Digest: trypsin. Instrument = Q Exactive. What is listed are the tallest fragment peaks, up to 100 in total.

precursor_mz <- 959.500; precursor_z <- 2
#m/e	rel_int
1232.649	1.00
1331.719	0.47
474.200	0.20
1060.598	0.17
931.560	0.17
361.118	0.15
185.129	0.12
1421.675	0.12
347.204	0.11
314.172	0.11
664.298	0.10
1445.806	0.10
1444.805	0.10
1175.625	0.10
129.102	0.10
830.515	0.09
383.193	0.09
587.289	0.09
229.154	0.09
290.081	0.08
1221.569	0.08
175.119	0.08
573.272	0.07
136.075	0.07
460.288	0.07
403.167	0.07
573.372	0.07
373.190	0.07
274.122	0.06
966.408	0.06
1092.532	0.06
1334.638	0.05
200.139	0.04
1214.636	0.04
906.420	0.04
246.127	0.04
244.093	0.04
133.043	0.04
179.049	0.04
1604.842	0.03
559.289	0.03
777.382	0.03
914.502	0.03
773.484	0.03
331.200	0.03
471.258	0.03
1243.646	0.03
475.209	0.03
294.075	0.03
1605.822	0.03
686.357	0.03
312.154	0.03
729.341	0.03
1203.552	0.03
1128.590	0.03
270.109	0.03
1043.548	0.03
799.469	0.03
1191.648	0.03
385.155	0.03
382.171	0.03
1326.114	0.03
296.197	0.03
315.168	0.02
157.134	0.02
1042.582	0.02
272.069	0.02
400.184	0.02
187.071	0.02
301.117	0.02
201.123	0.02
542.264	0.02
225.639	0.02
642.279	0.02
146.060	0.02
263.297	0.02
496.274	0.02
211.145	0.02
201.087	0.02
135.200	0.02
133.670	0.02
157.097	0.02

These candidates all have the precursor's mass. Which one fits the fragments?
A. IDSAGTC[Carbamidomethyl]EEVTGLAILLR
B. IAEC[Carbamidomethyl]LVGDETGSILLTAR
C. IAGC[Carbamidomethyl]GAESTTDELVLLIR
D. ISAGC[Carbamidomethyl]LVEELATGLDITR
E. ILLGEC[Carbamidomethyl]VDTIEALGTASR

Which one? B, IAEC[Carbamidomethyl]LVGDETGSILLTAR.

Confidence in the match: confident
Fragment annotation: 133.04 imm(C(cam)), 157.13 a2, 175.12 y1, 185.13 b2, 201.09 internal AE, 201.12 internal SI, 246.13 internal C[Carbamidomethyl]L-28, 272.07 internal EC[Carbamidomethyl]-18, 274.12 internal C[Carbamidomethyl]L, 290.08 internal EC[Carbamidomethyl], 314.17 b3, 347.20 y3, 361.12 internal AEC[Carbamidomethyl], 373.19 internal C[Carbamidomethyl]LV, 385.16 internal EC[Carbamidomethyl]L-18, 403.17 internal EC[Carbamidomethyl]L, 460.29 y4, 474.20 b4, 559.29 a5, 573.37 y5, 587.29 b5, 686.36 b6, 773.48 y7, 830.52 y8, 931.56 y9, 1042.58 y10-18, 1060.60 y10, 1175.63 y11, 1214.64 y12-18, 1232.65 y12, 1331.72 y13, 1444.81 y14, 1445.81 y14 M+1, 1604.84 y15
Another precursor seems to contribute: VGGEGVSIESVEIKLEDC[Carbamidomethyl] (2+), giving 157.10 b2, 179.05 y1, 294.08 y2, 400.18 b5, 664.30 y5, 777.38 y6, 906.42 y7, 1092.53 y9, 1221.57 y10